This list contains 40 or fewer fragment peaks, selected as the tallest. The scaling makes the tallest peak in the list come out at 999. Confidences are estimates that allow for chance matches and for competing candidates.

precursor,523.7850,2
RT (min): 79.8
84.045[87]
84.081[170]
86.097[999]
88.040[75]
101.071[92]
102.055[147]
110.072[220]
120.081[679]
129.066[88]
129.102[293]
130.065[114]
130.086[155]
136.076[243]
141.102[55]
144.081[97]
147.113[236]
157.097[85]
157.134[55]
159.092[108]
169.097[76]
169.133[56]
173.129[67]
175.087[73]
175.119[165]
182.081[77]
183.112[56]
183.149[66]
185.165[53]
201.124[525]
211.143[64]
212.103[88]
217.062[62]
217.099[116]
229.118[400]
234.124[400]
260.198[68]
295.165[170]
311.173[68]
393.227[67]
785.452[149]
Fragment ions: {"imm(K-NH3)": 84.081, "imm(L/I)": 86.097, "imm(F)": 120.081, "y1-H2O": 129.102, "y1-NH3": 130.086, "y1": 147.113, "int. PN": 212.103, "a2": 234.124, "y2": 260.198, "int. PNV": 311.173, "y7++": 393.227, "y7": 785.452}
Assignment: NFPNVNTLK
Est. probability: 0.90
PTMs: none
Molecular formula: C47H75N13O14
Monoisotopic mass: 1045.5556 Da
Backbone bonds with an ion: 3 of 8
Protein match: glucuronosyltransferase (ugt-57, Q19082)
Residues whose order the peaks leave open: N1-F2, P3-T7

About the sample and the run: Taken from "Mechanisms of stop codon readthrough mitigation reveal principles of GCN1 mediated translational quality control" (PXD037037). The study covers Caenorhabditis elegans and Homo sapiens. Digestion enzyme: trypsin. Acquired on Q Exactive HF with HCD.